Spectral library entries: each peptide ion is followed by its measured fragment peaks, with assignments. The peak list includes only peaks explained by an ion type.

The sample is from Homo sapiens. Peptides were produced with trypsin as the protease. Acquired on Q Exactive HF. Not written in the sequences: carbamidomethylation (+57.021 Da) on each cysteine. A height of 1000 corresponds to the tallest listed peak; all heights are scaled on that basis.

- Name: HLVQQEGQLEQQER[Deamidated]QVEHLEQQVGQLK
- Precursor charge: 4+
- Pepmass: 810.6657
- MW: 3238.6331
223.16 | 105 "a2+";
240.10 | 198 "int QE-H2O";
243.13 | 129 "int LE";
251.15 | 276 "b2+";
257.12 | 98 "int QQ";
258.11 | 140 "int QE";
260.20 | 107 "y2+";
297.12 | 67 "int QEG-H2O";
303.67 | 65 "b5++";
315.13 | 92 "int QEG";
332.21 | 115 "b3-H2O+";
350.22 | 226 "b3+";
368.19 | 223 "b6++";
371.19 | 67 "int QLE";
386.17 | 49 "int QQE";
396.70 | 147 "b7++";
445.28 | 279 "y4+";
460.73 | 147 "b8++";
478.28 | 361 "b4+";
517.28 | 171 "b9++";
544.35 | 142 "y5+";
581.80 | 53 "b10++";
590.33 | 76 "y10++";
606.34 | 390 "b5+";
672.41 | 83 "y6+";
704.39 | 76 "y12++";
718.35 | 73 "b6-NH3+";
735.38 | 426 "b6+";
759.41 | 79 "y13-H2O++";
759.90 | 141 "y13-NH3++";
768.41 | 172 "y13++";
783.44 | 53 "y7-NH3+";
792.40 | 261 "b7+";
838.44 | 122 "y14-NH3++";
846.96 | 84 "y14++";
892.46 | 57 "a8+";
902.46 | 79 "b8-H2O+";
902.96 | 161 "y15-NH3++";
911.48 | 174 "y15++";
920.46 | 1000 "b8+";
929.51 | 189 "y8+";
966.99 | 223 "y16-NH3++";
975.51 | 153 "y16++";
1016.52 | 55 "b9-NH3+";
1031.02 | 226 "y17-NH3++";
1033.54 | 326 "b9+";
1039.54 | 152 "y17++";
1042.59 | 135 "y9+";
1095.04 | 48 "y18-H2O++";
1095.54 | 190 "y18-NH3++";
1104.06 | 174 "y18++";
1145.57 | 49 "b10-NH3+";
1152.09 | 83 "y19-NH3++";
1160.60 | 81 "y19++";
1162.59 | 253 "b10+";
1179.64 | 138 "y10+";
1290.65 | 99 "b11+";
1308.69 | 143 "y11+";
1407.75 | 63 "y12+";
1535.82 | 86 "y13+"
Reliability: fairly confident, 90%